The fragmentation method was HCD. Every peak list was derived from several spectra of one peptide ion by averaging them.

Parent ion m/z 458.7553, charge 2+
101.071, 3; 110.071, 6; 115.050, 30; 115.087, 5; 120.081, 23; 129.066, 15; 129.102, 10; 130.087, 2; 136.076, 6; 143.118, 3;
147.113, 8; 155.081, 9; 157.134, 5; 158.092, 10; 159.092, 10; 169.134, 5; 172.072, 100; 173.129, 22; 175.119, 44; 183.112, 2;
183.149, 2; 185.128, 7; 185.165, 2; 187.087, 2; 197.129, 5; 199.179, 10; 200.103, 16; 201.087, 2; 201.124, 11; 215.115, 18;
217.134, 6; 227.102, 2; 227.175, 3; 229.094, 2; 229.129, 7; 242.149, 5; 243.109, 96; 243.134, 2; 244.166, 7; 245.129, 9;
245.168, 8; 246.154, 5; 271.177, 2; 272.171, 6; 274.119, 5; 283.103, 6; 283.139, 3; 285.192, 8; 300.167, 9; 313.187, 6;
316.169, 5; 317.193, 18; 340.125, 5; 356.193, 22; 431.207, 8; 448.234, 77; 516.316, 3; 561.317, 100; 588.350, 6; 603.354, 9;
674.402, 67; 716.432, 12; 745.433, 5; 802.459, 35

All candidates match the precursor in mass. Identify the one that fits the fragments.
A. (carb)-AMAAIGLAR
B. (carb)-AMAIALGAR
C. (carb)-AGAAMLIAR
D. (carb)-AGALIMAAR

Answer: D
The b and y ion matches total 4 for A, 4 for B, 9 for C and 12 for D.

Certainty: secure, 99%
Marked peaks: 561.32 -> y5+ | 172.07 -> b2+ | 243.11 -> b3+ | 448.23 -> y4+ | 674.40 -> y6+ | 175.12 -> y1+ | 802.46 -> y8+ | 115.05 -> b1+ | 356.19 -> b4+ | 317.19 -> y3+ | 215.12 -> a3+ | 129.07 -> int. GA | 158.09 -> y1-NH3+ | 199.18 -> int. LI-CO | 300.17 -> y3-NH3+ | 245.13 -> int. IM | 431.21 -> y4-NH3+ | 229.13 -> y2-NH3+ | 185.13 -> int. AL | 217.13 -> int. IM-CO | 745.43 -> y7+ | 316.17 -> int. IMA | 242.15 -> int. GAL | 246.15 -> y2+ | 274.12 -> int. MAA | 157.13 -> int. AL-CO | 227.18 -> int. LI | 101.07 -> int. GA-CO